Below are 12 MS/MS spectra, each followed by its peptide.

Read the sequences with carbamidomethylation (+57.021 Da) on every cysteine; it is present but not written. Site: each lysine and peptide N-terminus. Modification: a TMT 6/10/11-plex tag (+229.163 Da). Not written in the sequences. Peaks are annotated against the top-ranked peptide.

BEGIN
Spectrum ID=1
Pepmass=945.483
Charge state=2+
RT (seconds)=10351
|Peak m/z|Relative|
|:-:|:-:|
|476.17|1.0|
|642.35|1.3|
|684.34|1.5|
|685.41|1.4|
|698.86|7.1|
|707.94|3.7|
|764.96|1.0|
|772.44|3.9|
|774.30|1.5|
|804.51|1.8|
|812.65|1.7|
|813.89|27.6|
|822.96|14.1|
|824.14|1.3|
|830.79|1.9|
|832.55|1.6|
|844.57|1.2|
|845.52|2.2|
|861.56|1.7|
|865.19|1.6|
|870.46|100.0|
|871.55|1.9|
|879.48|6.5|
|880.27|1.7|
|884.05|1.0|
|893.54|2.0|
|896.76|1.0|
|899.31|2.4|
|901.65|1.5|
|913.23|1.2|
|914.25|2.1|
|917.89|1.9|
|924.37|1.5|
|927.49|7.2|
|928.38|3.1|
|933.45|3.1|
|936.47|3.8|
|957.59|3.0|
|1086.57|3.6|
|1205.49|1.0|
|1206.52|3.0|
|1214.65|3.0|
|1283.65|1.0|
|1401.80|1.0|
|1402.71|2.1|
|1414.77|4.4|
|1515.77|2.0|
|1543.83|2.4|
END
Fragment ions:
933.45	y8
957.59	b7
1086.57	b8
1214.65	b9
1414.77	b11
1543.83	b12
822.96	b13++
936.47	prec-H2O++
Peptide call: AASQQEIEQSIETLN
Probability: 90%
PTMs: only the fixed ones | Monoisotopic mass: 1888.9581 Da | Backbone bonds with an ion: 6 of 14 | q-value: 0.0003 | Organism: Rattus norvegicus

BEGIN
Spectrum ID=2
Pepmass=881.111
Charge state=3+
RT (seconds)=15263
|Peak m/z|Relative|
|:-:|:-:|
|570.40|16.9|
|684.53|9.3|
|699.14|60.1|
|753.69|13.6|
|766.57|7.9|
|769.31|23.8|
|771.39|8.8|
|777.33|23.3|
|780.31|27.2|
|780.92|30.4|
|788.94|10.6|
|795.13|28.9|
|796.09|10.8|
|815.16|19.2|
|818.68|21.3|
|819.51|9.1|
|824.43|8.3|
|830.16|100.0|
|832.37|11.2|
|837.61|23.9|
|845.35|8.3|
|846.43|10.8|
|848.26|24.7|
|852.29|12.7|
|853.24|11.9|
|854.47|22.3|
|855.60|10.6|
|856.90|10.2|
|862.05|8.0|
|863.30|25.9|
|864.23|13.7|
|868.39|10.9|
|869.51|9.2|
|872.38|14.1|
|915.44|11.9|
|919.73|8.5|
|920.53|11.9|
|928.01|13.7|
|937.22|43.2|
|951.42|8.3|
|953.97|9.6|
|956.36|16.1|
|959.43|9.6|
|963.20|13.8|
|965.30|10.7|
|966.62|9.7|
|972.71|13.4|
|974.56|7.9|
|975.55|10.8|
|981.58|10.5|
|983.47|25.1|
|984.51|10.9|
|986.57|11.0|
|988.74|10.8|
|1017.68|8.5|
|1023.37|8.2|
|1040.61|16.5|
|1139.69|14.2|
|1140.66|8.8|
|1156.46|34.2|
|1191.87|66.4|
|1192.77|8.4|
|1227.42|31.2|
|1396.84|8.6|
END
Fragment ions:
769.31	y7
868.39	y8
983.47	y9
684.53	b4
854.47	b6
1040.61	b8
1139.69	b9
1396.84	b11
699.14	b11++
780.92	b12++
830.16	b13++
937.22	b15++
1156.46	b18++
1191.87	b19++
1227.42	b20++
928.01	b15-H2O++
855.60	b6 isotope
984.51	y9 isotope
1140.66	b9 isotope
Peptide call: ILVEGIGEVQEYVDVCDYAAGL
Probability: 90%
PTMs: only the fixed ones | Monoisotopic mass: 2640.3196 Da | Backbone bonds with an ion: 12 of 21 | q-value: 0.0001 | Organism: Rattus norvegicus

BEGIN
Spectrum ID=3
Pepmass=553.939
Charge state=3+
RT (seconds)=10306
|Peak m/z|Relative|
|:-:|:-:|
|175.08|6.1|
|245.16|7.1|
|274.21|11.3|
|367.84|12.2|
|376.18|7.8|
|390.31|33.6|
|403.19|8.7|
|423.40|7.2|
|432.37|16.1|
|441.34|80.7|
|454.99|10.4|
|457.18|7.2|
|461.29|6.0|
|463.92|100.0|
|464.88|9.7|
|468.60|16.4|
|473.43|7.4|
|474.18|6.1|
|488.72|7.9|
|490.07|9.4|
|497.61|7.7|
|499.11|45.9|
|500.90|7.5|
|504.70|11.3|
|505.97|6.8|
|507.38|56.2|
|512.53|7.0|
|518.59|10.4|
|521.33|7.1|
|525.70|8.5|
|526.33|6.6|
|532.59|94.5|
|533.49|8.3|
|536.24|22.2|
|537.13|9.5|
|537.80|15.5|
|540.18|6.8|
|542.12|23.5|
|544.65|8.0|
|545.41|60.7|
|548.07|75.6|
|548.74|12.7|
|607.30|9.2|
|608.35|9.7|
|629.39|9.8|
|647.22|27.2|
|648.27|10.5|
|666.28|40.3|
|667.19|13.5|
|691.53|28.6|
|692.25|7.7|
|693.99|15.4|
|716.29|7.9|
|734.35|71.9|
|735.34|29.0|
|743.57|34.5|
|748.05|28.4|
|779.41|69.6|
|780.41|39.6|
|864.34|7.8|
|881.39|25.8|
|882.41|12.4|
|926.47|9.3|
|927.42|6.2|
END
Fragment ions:
175.08	y1
274.21	y2
403.19	y3
647.22	y5
734.35	y6
367.84	y6++
881.39	y7
441.34	y7++
666.28	b4
779.41	b5
390.31	b5++
926.47	b6
463.92	b6++
507.38	b7++
693.99	b10++
743.57	b11++
716.29	y6-H2O
864.34	y7-NH3
432.37	y7-H2O++
488.72	y8-H2O++
376.18	a2
548.07	prec-H2O+++
667.19	b4 isotope
735.34	y6 isotope
780.41	b5 isotope
882.41	y7 isotope
927.42	b6 isotope
Peptide call: SSFDIFSDEEVR
Probability: 99%
PTMs: only the fixed ones | Monoisotopic mass: 1658.7991 Da | Backbone bonds with an ion: 7 of 11 | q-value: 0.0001 | Organism: Rattus norvegicus

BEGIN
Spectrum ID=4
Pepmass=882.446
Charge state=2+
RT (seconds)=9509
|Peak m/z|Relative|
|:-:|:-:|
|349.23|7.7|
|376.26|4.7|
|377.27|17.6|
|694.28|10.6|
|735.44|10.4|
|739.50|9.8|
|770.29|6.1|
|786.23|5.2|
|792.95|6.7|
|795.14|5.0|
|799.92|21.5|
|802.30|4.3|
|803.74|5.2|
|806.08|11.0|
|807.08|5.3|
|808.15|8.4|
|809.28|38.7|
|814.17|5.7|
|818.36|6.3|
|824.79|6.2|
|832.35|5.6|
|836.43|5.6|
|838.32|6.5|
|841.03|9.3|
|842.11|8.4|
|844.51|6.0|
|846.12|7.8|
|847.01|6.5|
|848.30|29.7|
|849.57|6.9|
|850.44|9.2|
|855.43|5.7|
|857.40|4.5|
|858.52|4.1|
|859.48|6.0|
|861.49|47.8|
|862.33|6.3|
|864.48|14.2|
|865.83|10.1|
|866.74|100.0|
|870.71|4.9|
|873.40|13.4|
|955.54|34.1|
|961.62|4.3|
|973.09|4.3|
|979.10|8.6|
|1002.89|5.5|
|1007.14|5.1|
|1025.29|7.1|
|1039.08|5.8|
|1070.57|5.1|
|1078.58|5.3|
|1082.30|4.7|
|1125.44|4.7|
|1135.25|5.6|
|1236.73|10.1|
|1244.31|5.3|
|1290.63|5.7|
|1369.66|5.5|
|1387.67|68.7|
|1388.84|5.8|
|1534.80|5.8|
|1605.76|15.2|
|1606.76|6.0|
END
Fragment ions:
739.50	y4
955.54	y6
1070.57	y7
1290.63	y9
1387.67	y10
377.27	b1
694.28	b4
809.28	b5
1025.29	b7
735.44	b9++
799.92	b10++
850.44	y5-H2O
1369.66	y10-H2O
349.23	a1
873.40	prec-H2O++
1388.84	y10 isotope
Peptide call: FPGYDSESKEF
Probability: 99%
PTMs: only the fixed ones | Monoisotopic mass: 1762.8820 Da | Backbone bonds with an ion: 7 of 10 | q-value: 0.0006 | Organism: Rattus norvegicus

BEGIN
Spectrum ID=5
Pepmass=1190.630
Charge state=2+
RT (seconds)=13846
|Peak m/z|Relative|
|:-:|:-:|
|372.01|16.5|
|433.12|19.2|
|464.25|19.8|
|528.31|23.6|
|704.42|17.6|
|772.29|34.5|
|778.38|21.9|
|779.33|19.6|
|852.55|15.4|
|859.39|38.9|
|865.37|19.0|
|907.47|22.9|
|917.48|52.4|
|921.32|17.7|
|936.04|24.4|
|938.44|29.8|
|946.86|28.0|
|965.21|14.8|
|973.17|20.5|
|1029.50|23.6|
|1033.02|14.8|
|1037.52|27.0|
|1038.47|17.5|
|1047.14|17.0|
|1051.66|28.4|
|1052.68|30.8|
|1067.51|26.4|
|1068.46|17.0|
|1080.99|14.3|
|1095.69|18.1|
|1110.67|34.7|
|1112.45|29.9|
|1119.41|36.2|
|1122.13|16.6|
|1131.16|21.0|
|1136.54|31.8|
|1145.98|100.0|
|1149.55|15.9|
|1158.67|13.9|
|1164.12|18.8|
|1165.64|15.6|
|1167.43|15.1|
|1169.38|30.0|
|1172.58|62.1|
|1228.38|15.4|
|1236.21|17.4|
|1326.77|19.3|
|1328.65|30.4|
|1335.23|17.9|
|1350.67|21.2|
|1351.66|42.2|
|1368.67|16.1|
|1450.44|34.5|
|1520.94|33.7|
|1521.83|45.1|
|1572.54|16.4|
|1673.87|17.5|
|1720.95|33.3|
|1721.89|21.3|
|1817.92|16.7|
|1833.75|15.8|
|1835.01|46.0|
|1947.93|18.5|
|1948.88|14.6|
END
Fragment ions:
433.12	y4
772.29	y7
859.39	y8
1029.50	y10
1328.65	y14
464.25	b2
778.38	b6
938.44	b7
1051.66	b8
1165.64	b10
1350.67	b12
1520.94	b14
1720.95	b16
1833.75	b17
528.31	y5-H2O
1721.89	b16 isotope
Peptide call: YAVGSACIGGGQGISLIIQNTA picked at isotope +1
Probability: 98%
PTMs: only the fixed ones | Monoisotopic mass: 2378.2467 Da | Backbone bonds with an ion: 11 of 21 | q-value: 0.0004 | Organism: Rattus norvegicus

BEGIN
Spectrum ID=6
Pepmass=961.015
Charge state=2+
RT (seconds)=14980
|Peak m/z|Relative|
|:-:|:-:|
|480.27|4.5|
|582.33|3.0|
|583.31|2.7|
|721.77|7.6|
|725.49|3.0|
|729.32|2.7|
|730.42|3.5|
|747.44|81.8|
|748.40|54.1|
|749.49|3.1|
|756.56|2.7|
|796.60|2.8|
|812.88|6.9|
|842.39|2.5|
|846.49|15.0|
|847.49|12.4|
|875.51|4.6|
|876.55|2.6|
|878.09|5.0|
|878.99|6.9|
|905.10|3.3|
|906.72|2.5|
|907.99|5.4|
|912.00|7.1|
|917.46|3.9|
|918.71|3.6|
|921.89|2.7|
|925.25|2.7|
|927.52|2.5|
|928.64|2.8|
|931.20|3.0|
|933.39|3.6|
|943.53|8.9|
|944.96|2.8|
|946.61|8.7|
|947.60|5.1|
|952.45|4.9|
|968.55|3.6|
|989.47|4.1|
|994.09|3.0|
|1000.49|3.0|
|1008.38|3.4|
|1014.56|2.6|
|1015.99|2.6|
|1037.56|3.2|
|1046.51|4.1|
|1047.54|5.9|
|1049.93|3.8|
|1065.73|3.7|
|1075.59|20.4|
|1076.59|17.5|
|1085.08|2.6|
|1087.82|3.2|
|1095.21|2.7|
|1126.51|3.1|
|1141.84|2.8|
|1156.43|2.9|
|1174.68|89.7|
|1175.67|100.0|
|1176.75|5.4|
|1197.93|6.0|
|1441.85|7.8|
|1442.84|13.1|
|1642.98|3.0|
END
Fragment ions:
480.27	y4
747.44	y7
846.49	y8
1046.51	y10
875.51	b7
946.61	b8
1075.59	b9
1174.68	b10
1441.85	b13
729.32	y7-H2O
730.42	y7-NH3
928.64	b8-H2O
876.55	b7 isotope
947.60	b8 isotope
1076.59	b9 isotope
Peptide call: SLMSGGLAEVPGLSINF
Probability: 85%
Other candidates: other 15%
PTMs: only the fixed ones | Monoisotopic mass: 1920.0229 Da | Backbone bonds with an ion: 5 of 16 | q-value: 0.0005 | Organism: Rattus norvegicus

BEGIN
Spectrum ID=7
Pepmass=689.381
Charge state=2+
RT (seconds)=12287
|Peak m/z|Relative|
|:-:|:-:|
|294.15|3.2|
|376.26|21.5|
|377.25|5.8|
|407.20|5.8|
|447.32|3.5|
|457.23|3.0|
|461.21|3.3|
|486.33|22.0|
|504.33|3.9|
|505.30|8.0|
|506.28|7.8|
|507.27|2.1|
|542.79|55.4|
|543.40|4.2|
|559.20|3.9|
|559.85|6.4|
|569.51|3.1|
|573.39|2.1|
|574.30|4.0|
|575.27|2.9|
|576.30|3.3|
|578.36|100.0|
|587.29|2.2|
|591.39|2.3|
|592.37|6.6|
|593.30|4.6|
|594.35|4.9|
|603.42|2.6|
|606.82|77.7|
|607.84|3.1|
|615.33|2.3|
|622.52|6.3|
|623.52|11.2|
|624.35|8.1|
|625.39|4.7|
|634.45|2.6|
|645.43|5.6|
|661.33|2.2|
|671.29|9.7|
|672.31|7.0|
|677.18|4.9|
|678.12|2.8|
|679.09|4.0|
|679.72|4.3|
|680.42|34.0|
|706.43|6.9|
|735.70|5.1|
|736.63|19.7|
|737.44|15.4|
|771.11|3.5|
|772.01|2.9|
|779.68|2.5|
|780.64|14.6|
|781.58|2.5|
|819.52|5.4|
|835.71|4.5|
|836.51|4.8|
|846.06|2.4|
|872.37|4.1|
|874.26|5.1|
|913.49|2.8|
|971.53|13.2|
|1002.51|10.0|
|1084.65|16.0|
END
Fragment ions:
294.15	y3
407.20	y4
634.45	y6
457.23	b3
615.33	b5
872.37	b7
971.53	b8
1084.65	b9
1002.51	y10-H2O
587.29	a5
680.42	prec-H2O++
Peptide call: GAVSAEQVIAGF
Probability: 90%
PTMs: only the fixed ones | Monoisotopic mass: 1376.7503 Da | Backbone bonds with an ion: 6 of 11 | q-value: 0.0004 | Organism: Rattus norvegicus

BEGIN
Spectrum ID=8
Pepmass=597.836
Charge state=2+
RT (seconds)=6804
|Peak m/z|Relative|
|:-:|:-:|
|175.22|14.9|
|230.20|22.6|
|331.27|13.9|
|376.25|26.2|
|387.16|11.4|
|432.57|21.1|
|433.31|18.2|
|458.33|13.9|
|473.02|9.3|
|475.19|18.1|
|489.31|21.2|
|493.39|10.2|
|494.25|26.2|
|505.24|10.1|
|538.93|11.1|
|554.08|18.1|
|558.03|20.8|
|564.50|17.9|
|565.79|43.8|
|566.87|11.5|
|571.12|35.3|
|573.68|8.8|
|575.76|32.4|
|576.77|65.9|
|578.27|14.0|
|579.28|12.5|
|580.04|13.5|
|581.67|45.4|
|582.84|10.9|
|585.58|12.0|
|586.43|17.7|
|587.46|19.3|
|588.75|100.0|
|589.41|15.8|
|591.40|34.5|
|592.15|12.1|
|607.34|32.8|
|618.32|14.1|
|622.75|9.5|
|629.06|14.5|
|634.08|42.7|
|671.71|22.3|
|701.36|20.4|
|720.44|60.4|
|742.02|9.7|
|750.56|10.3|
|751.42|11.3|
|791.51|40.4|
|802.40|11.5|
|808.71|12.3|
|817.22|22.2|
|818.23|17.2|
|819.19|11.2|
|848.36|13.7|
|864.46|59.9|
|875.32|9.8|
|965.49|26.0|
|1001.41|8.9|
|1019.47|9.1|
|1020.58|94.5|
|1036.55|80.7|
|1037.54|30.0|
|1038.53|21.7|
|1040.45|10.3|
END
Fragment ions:
175.22	y1
475.19	y5
701.36	y7
864.46	y8
331.27	b1
494.25	b2
607.34	b3
720.44	b4
791.51	b5
1020.58	b8
387.16	y4-NH3
588.75	prec-H2O++
Peptide call: TYLIAGGDR
Probability: 99%
PTMs: only the fixed ones | Monoisotopic mass: 1193.6607 Da | Backbone bonds with an ion: 6 of 8 | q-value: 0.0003 | Organism: Rattus norvegicus

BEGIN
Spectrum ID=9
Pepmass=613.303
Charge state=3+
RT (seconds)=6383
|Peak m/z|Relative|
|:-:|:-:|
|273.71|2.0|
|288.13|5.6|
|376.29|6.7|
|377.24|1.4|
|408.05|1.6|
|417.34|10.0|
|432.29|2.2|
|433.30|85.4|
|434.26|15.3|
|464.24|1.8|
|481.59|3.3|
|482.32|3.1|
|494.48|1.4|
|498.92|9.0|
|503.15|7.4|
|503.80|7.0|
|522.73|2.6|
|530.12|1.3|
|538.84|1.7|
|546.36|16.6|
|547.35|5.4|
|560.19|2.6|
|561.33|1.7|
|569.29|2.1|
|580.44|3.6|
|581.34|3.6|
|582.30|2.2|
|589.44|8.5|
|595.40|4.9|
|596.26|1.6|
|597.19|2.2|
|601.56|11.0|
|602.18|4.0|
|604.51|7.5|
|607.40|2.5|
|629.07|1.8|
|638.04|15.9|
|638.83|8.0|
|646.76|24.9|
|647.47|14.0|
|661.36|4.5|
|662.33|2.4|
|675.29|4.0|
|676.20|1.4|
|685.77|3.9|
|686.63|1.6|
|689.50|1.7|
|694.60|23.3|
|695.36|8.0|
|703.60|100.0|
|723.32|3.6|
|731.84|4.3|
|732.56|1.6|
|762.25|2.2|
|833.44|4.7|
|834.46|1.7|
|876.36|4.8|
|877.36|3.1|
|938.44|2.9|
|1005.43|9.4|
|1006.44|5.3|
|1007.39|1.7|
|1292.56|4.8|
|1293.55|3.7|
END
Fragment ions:
376.29	y1
433.30	y2
546.36	y3
273.71	y3++
661.36	y4
833.44	y6
417.34	y6++
675.29	b4
762.25	b5
876.36	b6
1005.43	b7
503.15	b7++
589.44	b9++
1292.56	b10
646.76	b10++
703.60	b11++
731.84	b12++
638.04	b10-H2O++
694.60	b11-H2O++
377.24	y1 isotope
434.26	y2 isotope
547.35	y3 isotope
662.33	y4 isotope
676.20	b4 isotope
834.46	y6 isotope
877.36	b6 isotope
1006.44	b7 isotope
1293.55	b10 isotope
Peptide call: ACVDSNEN[+0.9840]GDLGK
Probability: 95%
PTMs: deamidation on N8 | Monoisotopic mass: 1836.8929 Da | Backbone bonds with an ion: 8 of 12 | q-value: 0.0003 | Organism: Rattus norvegicus

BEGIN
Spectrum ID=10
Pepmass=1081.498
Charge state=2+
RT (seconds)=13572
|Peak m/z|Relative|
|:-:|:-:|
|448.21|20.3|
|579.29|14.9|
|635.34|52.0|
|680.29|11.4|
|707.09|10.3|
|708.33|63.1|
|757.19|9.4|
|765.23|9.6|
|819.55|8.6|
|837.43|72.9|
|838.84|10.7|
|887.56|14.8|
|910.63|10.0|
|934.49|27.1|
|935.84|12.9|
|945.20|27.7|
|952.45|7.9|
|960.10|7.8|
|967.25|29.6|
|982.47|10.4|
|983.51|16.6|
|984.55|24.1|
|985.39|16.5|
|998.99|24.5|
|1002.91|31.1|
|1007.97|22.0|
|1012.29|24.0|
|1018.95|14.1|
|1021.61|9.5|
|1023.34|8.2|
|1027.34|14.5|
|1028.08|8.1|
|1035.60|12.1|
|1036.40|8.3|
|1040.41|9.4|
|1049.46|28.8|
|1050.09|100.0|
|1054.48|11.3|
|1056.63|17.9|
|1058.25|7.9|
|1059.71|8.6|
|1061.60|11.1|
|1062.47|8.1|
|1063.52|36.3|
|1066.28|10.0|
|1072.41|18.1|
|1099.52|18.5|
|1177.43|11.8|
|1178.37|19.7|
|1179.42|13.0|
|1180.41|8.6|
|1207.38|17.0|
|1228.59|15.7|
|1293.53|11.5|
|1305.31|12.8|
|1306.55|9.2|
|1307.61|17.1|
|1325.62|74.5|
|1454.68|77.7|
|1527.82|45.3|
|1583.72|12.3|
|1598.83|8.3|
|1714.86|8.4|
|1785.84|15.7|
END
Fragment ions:
635.34	y5
837.43	y7
952.45	y8
1099.52	y9
1228.59	y10
1454.68	y12
1583.72	y13
1714.86	y14
1785.84	y15
448.21	b2
579.29	b3
708.33	b4
934.49	b6
1063.52	b7
1325.62	b9
1527.82	b11
1598.83	b12
998.99	b15++
1307.61	b9-H2O
680.29	a4
1035.60	a7
1072.41	prec-H2O++
Peptide call: FAMEPEEFDSDALREF
Probability: 99%
PTMs: only the fixed ones | Monoisotopic mass: 2160.9877 Da | Backbone bonds with an ion: 11 of 15 | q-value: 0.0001 | Organism: Rattus norvegicus

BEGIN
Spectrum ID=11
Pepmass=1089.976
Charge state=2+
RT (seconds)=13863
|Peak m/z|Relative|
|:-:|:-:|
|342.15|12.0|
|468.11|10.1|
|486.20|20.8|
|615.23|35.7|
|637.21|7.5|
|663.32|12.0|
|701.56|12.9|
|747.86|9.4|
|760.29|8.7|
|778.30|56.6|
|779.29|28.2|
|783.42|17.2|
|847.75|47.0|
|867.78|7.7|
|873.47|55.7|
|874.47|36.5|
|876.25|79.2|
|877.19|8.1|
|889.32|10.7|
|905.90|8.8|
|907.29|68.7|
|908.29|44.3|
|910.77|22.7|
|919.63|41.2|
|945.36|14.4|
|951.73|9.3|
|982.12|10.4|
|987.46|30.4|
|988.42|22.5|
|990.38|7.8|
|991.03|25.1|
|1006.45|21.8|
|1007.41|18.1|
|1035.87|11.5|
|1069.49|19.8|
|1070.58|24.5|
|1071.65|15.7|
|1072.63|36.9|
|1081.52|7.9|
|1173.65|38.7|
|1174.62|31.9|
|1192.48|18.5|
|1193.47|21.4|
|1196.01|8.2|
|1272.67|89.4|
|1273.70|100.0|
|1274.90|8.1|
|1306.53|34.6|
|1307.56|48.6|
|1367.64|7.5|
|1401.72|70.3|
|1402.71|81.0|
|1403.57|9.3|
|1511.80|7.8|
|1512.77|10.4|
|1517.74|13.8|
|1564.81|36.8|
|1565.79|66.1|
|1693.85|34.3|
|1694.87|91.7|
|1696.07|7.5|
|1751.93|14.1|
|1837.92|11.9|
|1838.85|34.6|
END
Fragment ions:
342.15	y2
486.20	y4
615.23	y5
778.30	y6
907.29	y7
1006.45	y8
1192.48	y9
1306.53	y10
663.32	b3
873.47	b5
987.46	b6
1173.65	b7
1272.67	b8
1401.72	b9
1564.81	b10
1693.85	b11
1837.92	b13
468.11	y4-H2O
889.32	y7-H2O
760.29	y6-H2O or b4
779.29	y6 isotope
874.47	b5 isotope
908.29	y7 isotope
1174.62	b7 isotope
Peptide call: ICCPINWVEYEGSCY
Probability: 99%
PTMs: only the fixed ones | Monoisotopic mass: 2177.9423 Da | Backbone bonds with an ion: 9 of 14 | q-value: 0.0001 | Organism: Rattus norvegicus

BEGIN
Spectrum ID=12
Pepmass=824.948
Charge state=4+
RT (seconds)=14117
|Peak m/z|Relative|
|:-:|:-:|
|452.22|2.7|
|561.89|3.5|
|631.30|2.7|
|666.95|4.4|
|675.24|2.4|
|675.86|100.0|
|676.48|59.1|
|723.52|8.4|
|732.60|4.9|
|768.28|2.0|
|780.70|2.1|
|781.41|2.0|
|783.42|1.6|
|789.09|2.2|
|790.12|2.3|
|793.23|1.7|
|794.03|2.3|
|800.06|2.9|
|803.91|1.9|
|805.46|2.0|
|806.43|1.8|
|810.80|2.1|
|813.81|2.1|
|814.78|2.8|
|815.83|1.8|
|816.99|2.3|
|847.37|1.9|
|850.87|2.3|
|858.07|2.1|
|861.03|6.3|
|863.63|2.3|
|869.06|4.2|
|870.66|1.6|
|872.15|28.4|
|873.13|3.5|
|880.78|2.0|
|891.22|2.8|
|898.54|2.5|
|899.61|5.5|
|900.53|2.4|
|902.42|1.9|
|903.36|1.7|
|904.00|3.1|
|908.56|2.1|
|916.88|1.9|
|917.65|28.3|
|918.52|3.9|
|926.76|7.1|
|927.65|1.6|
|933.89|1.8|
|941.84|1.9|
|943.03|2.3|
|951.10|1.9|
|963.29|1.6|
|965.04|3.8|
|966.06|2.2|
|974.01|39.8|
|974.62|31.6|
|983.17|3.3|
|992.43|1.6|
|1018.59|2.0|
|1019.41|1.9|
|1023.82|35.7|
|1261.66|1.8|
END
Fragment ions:
899.61	y6
675.86	y10++
869.06	y13++
926.76	y14++
983.17	y15++
1018.59	y16++
805.46	b7
723.52	b13++
974.01	b17++
1023.82	b25+++
917.65	b16++ or y14-H2O++
900.53	y6 isotope
Peptide call: DGSASGTTLLEALDCILPPTRPTDKPL
Probability: 90%
PTMs: only the fixed ones | Monoisotopic mass: 3295.7739 Da | Backbone bonds with an ion: 8 of 26 | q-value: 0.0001

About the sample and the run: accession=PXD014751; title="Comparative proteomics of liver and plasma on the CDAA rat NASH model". Species sampled: Rattus norvegicus. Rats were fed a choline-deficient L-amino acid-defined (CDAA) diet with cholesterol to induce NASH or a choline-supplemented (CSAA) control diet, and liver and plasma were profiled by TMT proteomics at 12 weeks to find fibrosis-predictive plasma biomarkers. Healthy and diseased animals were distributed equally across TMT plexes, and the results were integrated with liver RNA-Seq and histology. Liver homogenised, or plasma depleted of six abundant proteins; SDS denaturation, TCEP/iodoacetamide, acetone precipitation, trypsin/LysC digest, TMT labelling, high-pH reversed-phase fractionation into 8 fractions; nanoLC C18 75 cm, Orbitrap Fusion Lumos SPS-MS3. Recorded for this sample: strain: Han Wistar (RjHan:WI); time: 12 weeks on diet; diet: CDAA and CSAA animals mixed in one TMT plex. Proteins were proteolysed with trypsin. MS/MS on Orbitrap Fusion Lumos, fragmentation by CID. Fragments were measured at unit resolution, so match them within 0.5 m/z.